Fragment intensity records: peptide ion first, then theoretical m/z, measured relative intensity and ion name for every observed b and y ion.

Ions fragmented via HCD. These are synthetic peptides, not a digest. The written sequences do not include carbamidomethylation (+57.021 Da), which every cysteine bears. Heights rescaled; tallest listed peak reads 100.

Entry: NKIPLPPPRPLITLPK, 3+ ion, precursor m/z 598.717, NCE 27
243.145|19 <b2>
244.166|10 <y2>
356.229|33 <b3>
566.366|1 <b5>
614.892|37 <y11(2+)>
671.434|2 <y12(2+)>
719.961|100 <y13(2+)>
775.993|1 <b14(2+)>
776.503|20 <y14(2+)>
1131.725|1 <y10>
1228.778|3 <y11>

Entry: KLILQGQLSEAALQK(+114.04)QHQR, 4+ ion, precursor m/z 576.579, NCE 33
175.119|18 <y1>
242.186|5 <b2>
298.710|7 <b5(2+)>
303.178|26 <y2>
327.221|4 <b6(2+)>
355.270|23 <b3>
391.250|7 <b7(2+)>
440.236|25 <y3>
468.354|30 <b4>
469.749|12 <y6(2+)>
491.308|4 <b9(2+)>
526.291|29 <y7(2+)>
561.810|41 <y8(2+)>
568.295|33 <y4>
596.413|20 <b5>
597.329|66 <y9(2+)>
661.850|36 <y10(2+)>
705.366|100 <y11(2+)>
761.908|45 <y12(2+)>
781.493|55 <b7>
810.433|35 <y5>
854.448|7 <y14(2+)>
894.577|11 <b8>
938.492|34 <y6>
1051.576|23 <y7>
1122.613|10 <y8>
1193.650|6 <y9>

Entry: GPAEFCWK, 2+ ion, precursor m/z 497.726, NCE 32
147.113|23 <y1>
155.081|66 <b2>
226.119|24 <b3>
333.192|29 <y2>
355.161|7 <b4>
469.215|36 <y7(2+)>
493.223|25 <y3>
640.291|57 <y4>
769.334|48 <y5>
840.371|100 <y6>

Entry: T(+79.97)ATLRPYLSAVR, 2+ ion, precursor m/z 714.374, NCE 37
175.119|34 <y1>
274.187|2 <y2>
345.224|2 <y3>
403.232|2 <y7(2+)>
432.257|4 <y4>
481.283|3 <y8(2+)>
537.825|4 <y9(2+)>
545.341|3 <y5>
588.348|4 <y10(2+)>
623.867|100 <y11(2+)>
708.404|3 <y6>
805.457|70 <y7>

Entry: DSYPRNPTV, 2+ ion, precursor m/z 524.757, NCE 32
118.086|5 <y1>
203.066|8 <b2>
219.134|2 <y2>
316.187|4 <y3>
342.195|5 <y6(2+)>
366.130|1 <b3>
367.167|1 <b6(2+)>
423.727|2 <y7(2+)>
586.331|5 <y5>
619.283|2 <b5>
683.383|100 <y6>
733.326|26 <b6>
846.447|9 <y7>
931.427|5 <b8>

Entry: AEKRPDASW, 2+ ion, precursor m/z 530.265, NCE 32
201.087|19 <b2>
205.097|100 <y1>
243.145|1 <b4(2+)>
292.129|51 <y2>
349.185|11 <b6(2+)>
363.166|2 <y3>
384.704|6 <b7(2+)>
428.220|37 <b8(2+)>
430.225|28 <y7(2+)>
485.283|23 <b4>
494.746|12 <y8(2+)>
575.246|11 <y5>
582.336|2 <b5>
697.363|54 <b6>
731.347|20 <y6>
768.400|47 <b7>
855.432|62 <b8>
859.442|39 <y7>
988.485|5 <y8>

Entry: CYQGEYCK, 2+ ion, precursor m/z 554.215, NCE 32
147.113|16 <y1>
307.143|55 <y2>
324.101|47 <b2>
392.668|2 <y6(2+)>
452.160|19 <b3>
470.207|41 <y3>
474.200|2 <y7(2+)>
509.181|2 <b4>
599.249|9 <y4>
638.224|8 <b5>
656.271|100 <y5>
784.329|60 <y6>
801.287|2 <b6>
947.393|20 <y7>

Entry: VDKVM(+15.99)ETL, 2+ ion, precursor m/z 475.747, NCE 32
132.102|100 <y1>
215.103|27 <b2>
233.150|33 <y2>
343.198|15 <b3>
410.199|20 <b7(2+)>
442.266|26 <b4>
589.301|20 <b5>
718.344|37 <b6>
736.391|17 <y6>
819.392|20 <b7>
851.418|54 <y7>

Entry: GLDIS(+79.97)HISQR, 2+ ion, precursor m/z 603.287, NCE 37
171.113|42 <b2>
175.119|41 <y1>
286.140|62 <b3>
303.178|9 <y2>
320.680|18 <y5(2+)>
390.210|100 <y3>
404.179|2 <y6(2+)>
503.294|78 <y4>
518.235|3 <y8(2+)>
640.353|49 <y5>
807.351|6 <y6>

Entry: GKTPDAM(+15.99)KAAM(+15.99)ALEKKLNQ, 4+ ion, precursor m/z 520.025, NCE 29
147.076|13 <y1>
186.124|60 <b2>
261.119|3 <y2>
287.171|21 <b3>
315.700|3 <y5(2+)>
359.165|3 <b7(2+)>
378.848|5 <b11(3+)>
436.764|1 <y7(2+)>
494.250|6 <b10(2+)>
499.251|9 <b5>
502.298|4 <y4>
503.271|1 <y13(3+)>
526.950|24 <y14(3+)>
545.800|3 <y9(2+)>
565.292|5 <y15(3+)>
567.768|3 <b11(2+)>
581.318|5 <y10(2+)>
597.643|82 <y16(3+)>
603.286|10 <b12(2+)>
616.837|15 <y11(2+)>
630.393|8 <y5>
631.325|100 <y17(3+)>
644.341|5 <b18(3+)>
680.884|10 <y12(2+)>
754.402|3 <y13(2+)>
759.436|13 <y6>
789.921|5 <y14(2+)>
847.434|5 <y15(2+)>
895.961|3 <y16(2+)>
943.557|3 <y8>

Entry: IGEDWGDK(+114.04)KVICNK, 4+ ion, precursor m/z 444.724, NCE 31
147.113|11 <y1>
171.113|10 <b2>
261.156|20 <y2>
267.639|1 <y4(2+)>
300.155|4 <b3>
373.538|4 <y8(3+)>
381.221|4 <y6(2+)>
415.182|12 <b4>
421.186|38 <y3>
454.571|3 <y10(3+)>
492.914|1 <y11(3+)>
502.289|45 <y7(2+)>
534.270|34 <y4>
535.928|3 <y12(3+)>
554.935|4 <y13(3+)>
559.803|34 <y8(2+)>
588.314|100 <y9(2+)>
601.262|2 <b5>
621.809|2 <b10(2+)>
633.339|25 <y5>
681.353|51 <y10(2+)>
738.867|76 <y11(2+)>
761.434|10 <y6>
803.388|5 <y12(2+)>
1003.572|3 <y7>
1118.599|1 <y8>
1175.620|4 <y9>

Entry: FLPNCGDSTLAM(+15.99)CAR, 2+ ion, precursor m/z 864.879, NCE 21
261.160|2 <b2>
624.259|2 <y5>
734.802|100 <y13(2+)>
791.345|1 <y14(2+)>
925.423|2 <y8>
1097.471|2 <y10>
1257.502|1 <y11>
1468.598|3 <y13>